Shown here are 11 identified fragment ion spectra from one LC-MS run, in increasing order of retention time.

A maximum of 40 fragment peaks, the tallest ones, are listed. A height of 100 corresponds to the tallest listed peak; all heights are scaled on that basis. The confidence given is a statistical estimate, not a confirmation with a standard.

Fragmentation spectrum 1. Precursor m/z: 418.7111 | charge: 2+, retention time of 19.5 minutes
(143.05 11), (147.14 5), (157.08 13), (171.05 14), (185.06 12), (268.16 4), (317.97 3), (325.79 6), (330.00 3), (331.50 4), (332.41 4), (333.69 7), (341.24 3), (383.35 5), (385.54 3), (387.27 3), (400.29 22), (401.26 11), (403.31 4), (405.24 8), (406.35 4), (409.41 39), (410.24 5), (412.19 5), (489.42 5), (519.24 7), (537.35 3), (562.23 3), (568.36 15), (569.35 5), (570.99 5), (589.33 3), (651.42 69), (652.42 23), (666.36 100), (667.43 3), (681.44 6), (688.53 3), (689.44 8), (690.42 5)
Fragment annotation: 147.14 is y1 | 519.24 is y4 | 666.36 is y5 | 333.69 is y5^2+ | 383.35 is y6^2+ | 171.05 is b2 | 387.27 is y3-NH3 | 143.05 is a2 | 405.24 is a4 | 409.41 is p-H2O^2+ | 667.43 is y5 isotope
Call: AVFDQEK
Conf.: 0.90
Other contenders: n/a
Neutral mass: 835.408 Da

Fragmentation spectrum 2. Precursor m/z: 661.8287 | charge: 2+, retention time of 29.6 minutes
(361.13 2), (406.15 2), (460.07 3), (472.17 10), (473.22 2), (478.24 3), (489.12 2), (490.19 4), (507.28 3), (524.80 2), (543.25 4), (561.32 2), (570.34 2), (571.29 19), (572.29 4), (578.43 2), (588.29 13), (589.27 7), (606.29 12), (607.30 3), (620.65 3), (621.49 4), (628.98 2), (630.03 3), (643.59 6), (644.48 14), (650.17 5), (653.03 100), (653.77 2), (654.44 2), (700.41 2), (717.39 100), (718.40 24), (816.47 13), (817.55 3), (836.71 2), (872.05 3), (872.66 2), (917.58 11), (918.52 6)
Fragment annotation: 717.39 is y6 | 816.47 is y7 | 917.58 is y8 | 507.28 is b5 | 606.29 is b6 | 490.19 is b5-NH3 | 588.29 is b6-H2O | 653.03 is p-H2O^2+ | 607.30 is b6 isotope | 718.40 is y6 isotope | 817.55 is y7 isotope | 918.52 is y8 isotope
Call: QGGYTVPAM[+15.9949]NLR
Conf.: 0.90
Other contenders: n/a
Neutral mass: 1321.643 Da

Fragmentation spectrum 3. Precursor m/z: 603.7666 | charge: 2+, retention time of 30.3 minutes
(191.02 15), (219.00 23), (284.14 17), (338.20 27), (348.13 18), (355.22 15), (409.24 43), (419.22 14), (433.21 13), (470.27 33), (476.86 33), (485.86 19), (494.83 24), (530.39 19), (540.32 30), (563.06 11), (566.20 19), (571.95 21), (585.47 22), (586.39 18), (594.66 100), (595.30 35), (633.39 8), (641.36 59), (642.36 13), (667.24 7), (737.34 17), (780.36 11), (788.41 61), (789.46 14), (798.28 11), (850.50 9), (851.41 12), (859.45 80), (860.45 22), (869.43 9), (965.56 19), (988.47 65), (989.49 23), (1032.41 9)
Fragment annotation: 338.20 is y2 | 409.24 is y3 | 540.32 is y4 | 641.36 is y5 | 788.41 is y6 | 859.45 is y7 | 988.47 is y8 | 494.83 is y8^2+ | 530.39 is y9^2+ | 219.00 is b2 | 348.13 is b3 | 419.22 is b4 | 566.20 is b5 | 667.24 is b6 | 798.28 is b7 | 869.43 is b8 | 1032.41 is b9 | 485.86 is y8-H2O^2+ | 780.36 is b7-H2O | 851.41 is b8-H2O | 191.02 is a2 | 594.66 is p-H2O^2+ | 642.36 is y5 isotope | 789.46 is y6 isotope | 860.45 is y7 isotope | 989.49 is y8 isotope
Call: FAEAM[+15.9949]TMAYR
Conf.: 0.99
Other contenders: n/a
Neutral mass: 1205.519 Da

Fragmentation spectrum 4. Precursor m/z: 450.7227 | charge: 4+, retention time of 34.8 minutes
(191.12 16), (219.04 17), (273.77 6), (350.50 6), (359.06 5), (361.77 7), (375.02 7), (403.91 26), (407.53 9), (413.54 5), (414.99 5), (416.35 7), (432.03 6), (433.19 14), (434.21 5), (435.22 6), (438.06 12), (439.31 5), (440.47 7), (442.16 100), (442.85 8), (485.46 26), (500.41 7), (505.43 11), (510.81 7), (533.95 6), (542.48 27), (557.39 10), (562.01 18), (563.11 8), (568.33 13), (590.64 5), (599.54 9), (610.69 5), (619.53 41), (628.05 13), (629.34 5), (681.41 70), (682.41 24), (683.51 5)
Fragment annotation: 403.91 is y6^2+ | 485.46 is y7^2+ | 542.48 is y8^2+ | 599.54 is y9^2+ | 628.05 is y10^2+ | 416.35 is b7^2+
Call: IRFEGNNYSEEWKK
Conf.: 0.99
Other contenders: n/a
Neutral mass: 1798.862 Da

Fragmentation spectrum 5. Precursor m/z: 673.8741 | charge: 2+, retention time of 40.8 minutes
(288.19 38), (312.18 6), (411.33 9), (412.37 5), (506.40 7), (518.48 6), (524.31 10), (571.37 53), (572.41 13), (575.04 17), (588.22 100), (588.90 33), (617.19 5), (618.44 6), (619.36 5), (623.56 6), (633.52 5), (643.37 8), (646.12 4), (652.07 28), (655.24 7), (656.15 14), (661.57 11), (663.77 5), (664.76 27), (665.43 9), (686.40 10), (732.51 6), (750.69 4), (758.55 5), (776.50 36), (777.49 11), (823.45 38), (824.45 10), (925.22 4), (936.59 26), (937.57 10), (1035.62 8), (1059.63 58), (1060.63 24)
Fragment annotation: 288.19 is y2 | 571.37 is y5 | 686.40 is y6 | 823.45 is y7 | 936.59 is y8 | 1035.62 is y9 | 518.48 is y9^2+ | 575.04 is y10^2+ | 623.56 is y11^2+ | 312.18 is b3 | 411.33 is b4 | 524.31 is b5 | 661.57 is b6 | 776.50 is b7 | 1059.63 is b10 | 506.40 is b5-H2O | 643.37 is b6-H2O | 758.55 is b7-H2O | 633.52 is a6 | 664.76 is p-H2O^2+ | 572.41 is y5 isotope | 777.49 is b7 isotope | 824.45 is y7 isotope | 937.57 is y8 isotope | 1060.63 is b10 isotope
Call: TPLVLHDPADLR
Conf.: 0.99
Other contenders: n/a
Neutral mass: 1345.734 Da

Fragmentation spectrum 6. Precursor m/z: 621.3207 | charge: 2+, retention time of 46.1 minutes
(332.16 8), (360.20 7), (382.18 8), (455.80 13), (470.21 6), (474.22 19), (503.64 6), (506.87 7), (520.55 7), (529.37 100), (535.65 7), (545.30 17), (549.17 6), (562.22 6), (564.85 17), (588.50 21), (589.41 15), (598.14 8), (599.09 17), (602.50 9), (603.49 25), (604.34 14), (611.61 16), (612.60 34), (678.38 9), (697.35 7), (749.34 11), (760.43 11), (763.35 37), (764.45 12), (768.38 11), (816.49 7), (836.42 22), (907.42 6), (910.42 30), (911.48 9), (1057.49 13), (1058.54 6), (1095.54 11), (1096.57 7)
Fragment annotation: 360.20 is y3 | 474.22 is y4 | 545.30 is y5 | 763.35 is y7 | 382.18 is y7^2+ | 910.42 is y8 | 455.80 is y8^2+ | 1057.49 is y9 | 529.37 is y9^2+ | 564.85 is y10^2+ | 332.16 is b3 | 697.35 is b6 | 768.38 is b7 | 1095.54 is b10 | 612.60 is p-H2O^2+ | 764.45 is y7 isotope | 911.48 is y8 isotope | 1058.54 is y9 isotope | 1096.57 is b10 isotope
Call: LAFFM[+15.9949]AANNVK
Conf.: 0.99
Other contenders: n/a
Neutral mass: 1240.627 Da

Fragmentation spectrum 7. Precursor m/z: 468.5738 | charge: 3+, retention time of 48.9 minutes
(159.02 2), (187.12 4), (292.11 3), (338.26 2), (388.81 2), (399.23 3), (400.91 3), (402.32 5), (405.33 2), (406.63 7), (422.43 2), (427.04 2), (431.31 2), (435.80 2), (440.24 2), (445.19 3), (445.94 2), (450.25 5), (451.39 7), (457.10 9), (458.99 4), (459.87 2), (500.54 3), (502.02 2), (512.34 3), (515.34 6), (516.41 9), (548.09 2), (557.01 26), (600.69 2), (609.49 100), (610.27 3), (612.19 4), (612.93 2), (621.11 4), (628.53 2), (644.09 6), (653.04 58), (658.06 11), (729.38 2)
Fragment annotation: 399.23 is y3 | 512.34 is y4 | 516.41 is y8^2+ | 609.49 is y9^2+ | 653.04 is y10^2+ | 187.12 is b2 | 729.38 is b6
Call: VSWENLYLSHR
Conf.: 0.99
Other contenders: n/a
Neutral mass: 1402.700 Da

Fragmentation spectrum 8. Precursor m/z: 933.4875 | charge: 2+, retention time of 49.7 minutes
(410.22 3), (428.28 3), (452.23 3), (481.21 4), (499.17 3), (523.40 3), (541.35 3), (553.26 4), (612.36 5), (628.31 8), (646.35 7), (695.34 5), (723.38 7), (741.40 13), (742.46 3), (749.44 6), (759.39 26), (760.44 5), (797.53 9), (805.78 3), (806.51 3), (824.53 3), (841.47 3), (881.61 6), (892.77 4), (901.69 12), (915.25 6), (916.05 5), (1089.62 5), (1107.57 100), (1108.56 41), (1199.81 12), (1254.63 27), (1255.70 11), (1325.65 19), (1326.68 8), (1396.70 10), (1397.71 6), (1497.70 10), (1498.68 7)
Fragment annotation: 553.26 is y5 | 723.38 is y7 | 824.53 is y8 | 881.61 is y9 | 1107.57 is y11 | 1254.63 is y12 | 1325.65 is y13 | 1396.70 is y14 | 1497.70 is y15 | 749.44 is y15^2+ | 841.47 is y17^2+ | 541.35 is b6 | 612.36 is b7 | 759.39 is b8 | 1089.62 is y11-H2O | 523.40 is b6-H2O | 741.40 is b8-H2O | 742.46 is b8-H2O isotope | 760.44 is b8 isotope | 1108.56 is y11 isotope | 1255.70 is y12 isotope | 1326.68 is y13 isotope | 1498.68 is y15 isotope
Call: IAAITAAM[+15.9949]PEGTGLTSFAK
Conf.: 0.99
Other contenders: n/a
Neutral mass: 1864.960 Da

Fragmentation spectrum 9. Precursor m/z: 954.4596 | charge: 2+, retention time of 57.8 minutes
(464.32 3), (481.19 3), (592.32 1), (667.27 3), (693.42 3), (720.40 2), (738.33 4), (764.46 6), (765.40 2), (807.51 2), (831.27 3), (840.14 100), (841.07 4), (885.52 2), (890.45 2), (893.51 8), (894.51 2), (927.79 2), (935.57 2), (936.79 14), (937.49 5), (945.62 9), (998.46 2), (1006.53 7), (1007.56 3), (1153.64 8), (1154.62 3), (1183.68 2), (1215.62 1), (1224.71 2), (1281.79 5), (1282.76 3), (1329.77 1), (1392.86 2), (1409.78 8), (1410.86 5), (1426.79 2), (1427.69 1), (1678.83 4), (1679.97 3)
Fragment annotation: 464.32 is y4 | 693.42 is y6 | 764.46 is y7 | 893.51 is y8 | 1006.53 is y9 | 1153.64 is y10 | 1224.71 is y11 | 1281.79 is y12 | 1409.78 is y13 | 1678.83 is y16 | 840.14 is y16^2+ | 1215.62 is b12 | 481.19 is b5-H2O | 667.27 is b7-NH3 | 738.33 is b8-NH3 | 885.52 is b9-NH3 | 945.62 is p-H2O^2+ | 765.40 is y7 isotope | 894.51 is y8 isotope | 1007.56 is y9 isotope | 1154.62 is y10 isotope | 1282.76 is y12 isotope | 1410.86 is y13 isotope | 1679.97 is y16 isotope
Call: QTPGDQGAFLEANDGFLK
Conf.: 0.99
Other contenders: n/a
Neutral mass: 1906.905 Da

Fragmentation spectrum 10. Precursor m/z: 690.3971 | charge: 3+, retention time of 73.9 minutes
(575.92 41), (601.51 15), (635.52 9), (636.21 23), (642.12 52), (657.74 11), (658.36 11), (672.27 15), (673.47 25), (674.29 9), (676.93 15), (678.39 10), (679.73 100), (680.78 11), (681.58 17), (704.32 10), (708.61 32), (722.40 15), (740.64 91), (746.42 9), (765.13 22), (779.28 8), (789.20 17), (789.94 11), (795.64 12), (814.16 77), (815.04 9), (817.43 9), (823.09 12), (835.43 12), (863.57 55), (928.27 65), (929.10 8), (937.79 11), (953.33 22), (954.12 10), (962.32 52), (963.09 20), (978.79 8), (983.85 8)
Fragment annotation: 672.27 is y5 | 740.64 is y14^2+ | 814.16 is y15^2+ | 863.57 is y16^2+ | 928.27 is y17^2+ | 978.79 is y18^2+
Call: ITEVFPAAADIGLVEVLRR
Conf.: 0.90
Other contenders: n/a
Neutral mass: 2068.169 Da

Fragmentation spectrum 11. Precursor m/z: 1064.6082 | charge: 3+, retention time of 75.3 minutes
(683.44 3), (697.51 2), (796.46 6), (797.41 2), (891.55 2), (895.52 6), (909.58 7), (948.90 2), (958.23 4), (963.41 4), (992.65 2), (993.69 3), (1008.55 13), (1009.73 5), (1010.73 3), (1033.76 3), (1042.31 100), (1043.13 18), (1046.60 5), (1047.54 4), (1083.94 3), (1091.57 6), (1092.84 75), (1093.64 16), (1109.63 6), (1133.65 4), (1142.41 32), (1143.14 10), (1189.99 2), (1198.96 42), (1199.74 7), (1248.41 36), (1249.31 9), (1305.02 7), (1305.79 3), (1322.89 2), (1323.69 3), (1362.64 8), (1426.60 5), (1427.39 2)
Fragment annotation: 1322.89 is y12 | 993.69 is y19^2+ | 1042.31 is y20^2+ | 1092.84 is y21^2+ | 1142.41 is y22^2+ | 1198.96 is y23^2+ | 1248.41 is y24^2+ | 1362.64 is y26^2+ | 697.51 is b7 | 796.46 is b8 | 909.58 is b9 | 1008.55 is b10 | 1109.63 is b11 | 992.65 is b20^2+ | 891.55 is b9-H2O | 1091.57 is b11-H2O | 797.41 is b8 isotope | 1009.73 is b10 isotope
Call: IAGVQDIVLVTPPDASGHVNPNILVIADLLK
Conf.: 0.90
Other contenders: n/a
Neutral mass: 3190.803 Da

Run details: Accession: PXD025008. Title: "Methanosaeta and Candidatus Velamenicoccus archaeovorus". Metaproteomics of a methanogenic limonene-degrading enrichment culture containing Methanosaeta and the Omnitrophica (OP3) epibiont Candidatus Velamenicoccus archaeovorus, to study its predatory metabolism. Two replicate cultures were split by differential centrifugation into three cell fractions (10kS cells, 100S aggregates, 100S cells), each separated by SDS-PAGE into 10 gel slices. Sample conditions: run type: fraction series; organism: Methanosaeta and Candidatus Velamenicoccus archaeovorus (enrichment culture); material: cells; medium: methanogenic medium with limonene as carbon source; extract: 10 000 S pellet (10kS cells); fraction: gel slice 01. Protein digestion was performed with trypsin. The instrument in this experiment was LTQ Orbitrap Velos; ions were fragmented by CID. Fragment m/z values are accurate only to about 0.5.